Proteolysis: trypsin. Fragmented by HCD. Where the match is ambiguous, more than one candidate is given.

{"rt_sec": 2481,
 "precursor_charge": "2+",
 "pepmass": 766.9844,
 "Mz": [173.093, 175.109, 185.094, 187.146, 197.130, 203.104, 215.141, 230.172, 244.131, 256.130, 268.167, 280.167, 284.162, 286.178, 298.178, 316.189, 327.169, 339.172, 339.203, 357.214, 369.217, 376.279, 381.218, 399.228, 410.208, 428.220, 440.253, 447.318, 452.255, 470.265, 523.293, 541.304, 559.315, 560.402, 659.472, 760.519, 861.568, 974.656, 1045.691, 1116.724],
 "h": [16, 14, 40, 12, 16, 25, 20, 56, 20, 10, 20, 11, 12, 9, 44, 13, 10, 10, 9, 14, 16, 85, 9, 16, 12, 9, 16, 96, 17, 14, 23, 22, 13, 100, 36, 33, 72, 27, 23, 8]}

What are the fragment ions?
[(376.279, "y1"), (447.318, "y2"), (560.402, "y3"), (659.472, "y4"), (760.519, "y5"), (861.568, "y6"), (974.656, "y7"), (1045.691, "y8"), (1116.724, "y9"), (203.104, "b2"), (316.189, "b3"), (559.315, "b6"), (185.094, "b2-H2O"), (298.178, "b3-H2O"), (399.228, "b4-H2O"), (470.265, "b5-H2O"), (541.304, "b6-H2O"), (175.109, "a2"), (173.093, "int TA"), (187.146, "int TL-CO"), (197.130, "int TL-H2O"), (215.141, "int TL"), (244.131, "int TAA"), (268.167, "int LTA-H2O"), (286.178, "int LTA"), (357.214, "int LTAA"), (230.172, "intact tag")]

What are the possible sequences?
TTLTAAITTVLAK(tmt)
ID confidence: very high

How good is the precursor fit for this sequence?
Calculation gives m/z 766.9767, hence an error of +10.1 ppm.